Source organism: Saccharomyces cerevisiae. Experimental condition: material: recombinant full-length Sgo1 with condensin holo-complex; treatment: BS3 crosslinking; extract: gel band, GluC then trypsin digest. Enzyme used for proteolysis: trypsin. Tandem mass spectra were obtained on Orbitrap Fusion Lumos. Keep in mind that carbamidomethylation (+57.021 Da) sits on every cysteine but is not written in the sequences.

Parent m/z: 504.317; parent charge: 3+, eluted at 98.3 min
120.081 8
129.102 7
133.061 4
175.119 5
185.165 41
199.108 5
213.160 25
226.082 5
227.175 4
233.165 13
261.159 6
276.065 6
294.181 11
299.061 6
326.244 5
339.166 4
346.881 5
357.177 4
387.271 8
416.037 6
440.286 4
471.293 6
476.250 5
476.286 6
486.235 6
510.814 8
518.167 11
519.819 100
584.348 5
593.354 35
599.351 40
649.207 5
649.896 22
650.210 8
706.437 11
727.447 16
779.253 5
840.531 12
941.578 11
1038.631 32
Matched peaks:
| m/z | ion |
|---|---|
| 175.119 | y1 +R |
| 387.271 | y3 +VL |
| 599.351 | y5 +PD |
| 727.447 | y6 +K |
| 840.531 | y7 +L |
| 941.578 | y8 +T |
| 471.293 | y8²⁺ |
| 1038.631 | y9 +P |
| 519.819 | y9²⁺ |
| 593.354 | y10²⁺ +F |
| 649.896 | y11²⁺ +L |
| 706.437 | y12²⁺ +L |
| 213.160 | b2 +VL |
| 326.244 | b3 +L |
| 510.814 | y9-H2O²⁺ |
| 584.348 | y10-H2O²⁺ |
| 185.165 | a2 |
| 199.108 | int(PT) |
| 227.175 | int(LL) |
| 233.165 | int(LF-CO) |
| 261.159 | int(LF) |
| 440.286 | int(PTLK) |
| 120.081 | imm(F) |
Best match: VLLFPTLKPDVLR
P(correct): 0.99
Elemental formula: C73H123N17O17
Intensity explained: 80%
Bond coverage: 10 of 12
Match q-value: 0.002
Protein match: Lysine--tRNA ligase, cytoplasmic (KRS1, P15180)
Organism: Saccharomyces cerevisiae
Specificity: one end was not made by the enzyme